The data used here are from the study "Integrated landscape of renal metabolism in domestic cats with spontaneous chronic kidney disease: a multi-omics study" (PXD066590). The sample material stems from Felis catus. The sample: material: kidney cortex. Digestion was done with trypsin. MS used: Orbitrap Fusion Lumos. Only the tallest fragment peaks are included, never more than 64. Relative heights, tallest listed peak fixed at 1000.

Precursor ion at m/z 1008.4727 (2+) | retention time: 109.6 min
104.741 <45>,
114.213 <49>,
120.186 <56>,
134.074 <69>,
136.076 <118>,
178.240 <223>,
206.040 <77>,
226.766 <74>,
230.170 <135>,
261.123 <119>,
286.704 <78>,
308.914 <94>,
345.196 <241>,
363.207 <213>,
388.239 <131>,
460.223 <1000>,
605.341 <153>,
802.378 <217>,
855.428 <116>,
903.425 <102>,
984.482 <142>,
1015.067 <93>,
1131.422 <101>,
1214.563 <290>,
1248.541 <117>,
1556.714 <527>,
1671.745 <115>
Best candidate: [TMT6plex]-DN[Deamidated]GGLDTEESYPYLGR
ID confidence: 0.99
Mass error: -0.7 ppm | Bond coverage: 9 of 15 | Precursor neutral mass: 2014.931 Da | Order not shown by the fragments: G3-D6, P12-Y13, L14-R16
Identified fragments:
104.741 <45> <none>,
114.213 <49> <none>,
120.186 <56> <none>,
134.074 <69> <none>,
136.076 <118> <Imm-Y>,
178.240 <223> <none>,
206.040 <77> <none>,
226.766 <74> <none>,
230.170 <135> <whole tag>,
261.123 <119> <int. YP>,
286.704 <78> <none>,
308.914 <94> <none>,
345.196 <241> <b1>,
363.207 <213> <none>,
388.239 <131> <none>,
460.223 <1000> <b2>,
605.341 <153> <y5>,
802.378 <217> <b6>,
855.428 <116> <y7>,
903.425 <102> <b7>,
984.482 <142> <y8>,
1015.067 <93> <none>,
1131.422 <101> <none>,
1214.563 <290> <y10>,
1248.541 <117> <b10>,
1556.714 <527> <y14>,
1671.745 <115> <b13>